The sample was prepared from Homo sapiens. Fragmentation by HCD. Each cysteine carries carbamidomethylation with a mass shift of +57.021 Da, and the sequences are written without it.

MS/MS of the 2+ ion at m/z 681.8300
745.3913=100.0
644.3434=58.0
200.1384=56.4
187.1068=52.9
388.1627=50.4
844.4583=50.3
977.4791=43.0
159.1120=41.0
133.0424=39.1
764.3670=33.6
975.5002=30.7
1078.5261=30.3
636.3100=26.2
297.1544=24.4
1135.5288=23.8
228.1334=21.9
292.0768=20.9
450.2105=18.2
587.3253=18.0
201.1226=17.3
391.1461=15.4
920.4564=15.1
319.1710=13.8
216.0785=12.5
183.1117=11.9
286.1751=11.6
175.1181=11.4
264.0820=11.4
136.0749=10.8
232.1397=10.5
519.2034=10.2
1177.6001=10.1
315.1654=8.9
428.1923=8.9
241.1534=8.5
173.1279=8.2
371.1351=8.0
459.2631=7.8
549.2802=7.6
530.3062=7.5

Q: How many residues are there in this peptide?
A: Number of residues: 13.

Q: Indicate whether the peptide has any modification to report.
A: No.

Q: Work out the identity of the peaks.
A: 745.3913 y_8, 644.3434 y_7, 200.1384 a_2, 388.1627 b_3, 844.4583 y_9, 133.0424 imm(C(cam)), 975.5002 y_10, 1135.5288 y_11, 228.1334 b_2, 292.0768 CM internal, 587.3253 y_6, 201.1226 VT internal, 391.1461 CMV internal, 183.1117 VT-H2O internal, 175.1181 y_1, 264.0820 CM-CO internal, 232.1397 y_2, 519.2034 b_4, 315.1654 VTGG internal, 173.1279 VT-CO internal, 371.1351 b_3-NH3, 459.2631 y_4, 530.3062 y_5

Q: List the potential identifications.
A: NLCMVTGGANLGR
Conf.: 0.99

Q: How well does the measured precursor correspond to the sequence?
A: From the calculated m/z, 681.8345, an error of -6.6 ppm follows.

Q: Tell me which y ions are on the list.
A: y1, y2, y4, y5, y6, y7, y8, y9, y10 and y11.

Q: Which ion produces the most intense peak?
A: m/z 745.3913 is labelled y_8, which refers to the last 8 residues (TGGANLGR), charge 1+.

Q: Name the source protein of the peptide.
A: Small ribosomal subunit protein eS4, X isoform (RPS4X, P62701), residues 179 to 191.